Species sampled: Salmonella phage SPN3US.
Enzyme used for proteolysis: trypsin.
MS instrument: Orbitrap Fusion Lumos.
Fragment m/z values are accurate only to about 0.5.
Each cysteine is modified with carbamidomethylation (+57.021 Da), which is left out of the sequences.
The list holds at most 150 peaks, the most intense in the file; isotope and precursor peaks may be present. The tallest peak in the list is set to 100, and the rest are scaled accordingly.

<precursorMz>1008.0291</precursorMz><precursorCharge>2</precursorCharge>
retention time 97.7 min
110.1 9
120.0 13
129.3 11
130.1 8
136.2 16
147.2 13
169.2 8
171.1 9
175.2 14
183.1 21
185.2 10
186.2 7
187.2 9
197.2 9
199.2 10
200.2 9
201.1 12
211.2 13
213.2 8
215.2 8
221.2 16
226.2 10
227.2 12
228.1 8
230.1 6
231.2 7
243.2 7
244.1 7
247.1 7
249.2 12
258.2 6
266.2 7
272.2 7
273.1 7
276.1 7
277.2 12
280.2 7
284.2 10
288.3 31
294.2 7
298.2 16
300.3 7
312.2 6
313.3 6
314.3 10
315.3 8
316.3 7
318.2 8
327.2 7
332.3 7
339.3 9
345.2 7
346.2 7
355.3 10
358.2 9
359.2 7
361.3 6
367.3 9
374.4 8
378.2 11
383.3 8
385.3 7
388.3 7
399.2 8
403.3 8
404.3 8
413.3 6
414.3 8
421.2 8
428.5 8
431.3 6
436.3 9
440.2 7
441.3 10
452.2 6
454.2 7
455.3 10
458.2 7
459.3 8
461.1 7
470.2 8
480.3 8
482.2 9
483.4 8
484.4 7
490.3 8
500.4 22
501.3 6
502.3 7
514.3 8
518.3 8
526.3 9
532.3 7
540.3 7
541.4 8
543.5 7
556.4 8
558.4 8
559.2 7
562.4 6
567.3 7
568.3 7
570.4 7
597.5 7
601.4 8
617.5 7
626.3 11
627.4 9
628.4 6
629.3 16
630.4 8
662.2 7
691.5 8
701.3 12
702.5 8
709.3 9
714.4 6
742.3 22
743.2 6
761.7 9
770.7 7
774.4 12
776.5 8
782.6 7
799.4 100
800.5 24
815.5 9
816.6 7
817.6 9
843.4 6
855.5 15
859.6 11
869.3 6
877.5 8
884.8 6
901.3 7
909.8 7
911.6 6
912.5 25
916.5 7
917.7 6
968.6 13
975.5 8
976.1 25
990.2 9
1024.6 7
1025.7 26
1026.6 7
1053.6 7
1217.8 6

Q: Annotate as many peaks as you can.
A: 175.2 = y1, 288.3 = y2, 403.3 = y3, 500.4 = y4, 799.4 = y7, 912.5 = y8, 1025.7 = y9, 249.2 = b2, 459.3 = b4, 877.5 = b8, 385.3 = y3-H2O, 231.2 = b2-H2O, 441.3 = b4-H2O, 221.2 = a2, 318.2 = a3, 431.3 = a4, 518.3 = a5, 120.0 = Imm-F, 501.3 = y4 13C, 800.5 = y7 13C, 1026.6 = y9 13C

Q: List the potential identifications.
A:
1. TFPLSSDEILIPMAPDLR (0.99)

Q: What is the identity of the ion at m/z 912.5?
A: Peak m/z 912.5 -> y8: the last 8 residues (IPMAPDLR), charge 1+.

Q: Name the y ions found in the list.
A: y1, y2, y3, y4, y7, y8 and y9.